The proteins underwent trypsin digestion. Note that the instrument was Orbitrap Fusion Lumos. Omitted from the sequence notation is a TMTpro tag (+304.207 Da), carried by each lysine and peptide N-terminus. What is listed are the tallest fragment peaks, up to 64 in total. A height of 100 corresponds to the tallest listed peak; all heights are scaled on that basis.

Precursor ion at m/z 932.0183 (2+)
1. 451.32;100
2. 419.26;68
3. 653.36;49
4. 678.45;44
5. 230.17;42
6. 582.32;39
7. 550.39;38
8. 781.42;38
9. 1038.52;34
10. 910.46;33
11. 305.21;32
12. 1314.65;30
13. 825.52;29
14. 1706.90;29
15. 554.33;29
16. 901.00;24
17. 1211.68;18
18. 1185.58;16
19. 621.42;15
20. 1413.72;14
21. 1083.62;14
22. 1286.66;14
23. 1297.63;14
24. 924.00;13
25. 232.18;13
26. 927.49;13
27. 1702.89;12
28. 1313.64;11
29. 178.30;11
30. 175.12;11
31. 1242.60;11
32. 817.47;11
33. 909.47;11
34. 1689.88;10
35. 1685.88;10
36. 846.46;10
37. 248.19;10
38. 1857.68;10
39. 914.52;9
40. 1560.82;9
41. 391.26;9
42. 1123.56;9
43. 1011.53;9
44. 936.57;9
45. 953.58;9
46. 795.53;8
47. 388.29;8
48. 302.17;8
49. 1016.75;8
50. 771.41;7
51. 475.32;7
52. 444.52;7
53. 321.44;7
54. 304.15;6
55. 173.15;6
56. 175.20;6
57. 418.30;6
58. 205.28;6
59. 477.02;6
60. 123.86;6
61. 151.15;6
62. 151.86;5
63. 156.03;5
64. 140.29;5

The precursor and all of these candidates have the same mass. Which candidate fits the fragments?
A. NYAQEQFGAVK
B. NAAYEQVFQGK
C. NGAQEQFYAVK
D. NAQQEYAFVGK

Answer: A (NYAQEQFGAVK).

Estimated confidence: 99%
Assigned peaks:
451.32	y1
419.26	b1
653.36	b3
678.45	y4
582.32	b2
550.39	y2
781.42	b4
1038.52	b6
910.46	b5
305.21	tag ion
825.52	y5
554.33	a2
1185.58	b7
621.42	y3
1313.64	b9
1242.60	b8
391.26	a1
953.58	y6